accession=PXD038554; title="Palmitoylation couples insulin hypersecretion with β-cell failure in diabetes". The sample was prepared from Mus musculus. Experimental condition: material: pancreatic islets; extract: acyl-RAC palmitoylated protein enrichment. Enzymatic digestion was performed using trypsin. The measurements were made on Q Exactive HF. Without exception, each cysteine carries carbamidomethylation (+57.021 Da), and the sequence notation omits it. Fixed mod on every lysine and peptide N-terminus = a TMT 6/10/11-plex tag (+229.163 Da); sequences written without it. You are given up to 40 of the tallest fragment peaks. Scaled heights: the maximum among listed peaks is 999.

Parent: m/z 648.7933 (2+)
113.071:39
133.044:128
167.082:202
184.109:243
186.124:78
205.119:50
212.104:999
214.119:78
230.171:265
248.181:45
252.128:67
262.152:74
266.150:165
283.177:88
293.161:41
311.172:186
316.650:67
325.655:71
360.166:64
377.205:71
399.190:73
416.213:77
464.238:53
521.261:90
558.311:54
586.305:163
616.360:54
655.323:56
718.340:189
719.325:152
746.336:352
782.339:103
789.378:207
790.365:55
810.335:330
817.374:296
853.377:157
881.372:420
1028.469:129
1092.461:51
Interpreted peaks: 205.119 [y2], 416.213 [y4], 377.205 [b1], 464.238 [b2], 521.261 [b3], 810.335 [b5], 881.372 [b6], 1092.461 [b8], 399.190 [y4-NH3], 586.305 [b4-CH4SO], 746.336 [b5-CH4SO], 817.374 [b6-CH4SO], 1028.469 [b8-CH4SO], 782.339 [a5], 853.377 [a6], 133.044 [Imm-C(cam)], 230.171 [intact tag]
Best match: M[Oxidation]SGECAPNVS
Confidence: almost certain, 99%
Other contenders: none
Formula: C48[13C]4H86N13[15N]O20S2
Monoisotopic mass: 1295.5689 Da
Error: +2.4 ppm
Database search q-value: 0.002
Source protein: Keratin, type II cytoskeletal 1 (KRT1, P04264)
Observed mass: 1295.572 Da
Specificity: one end was not made by the enzyme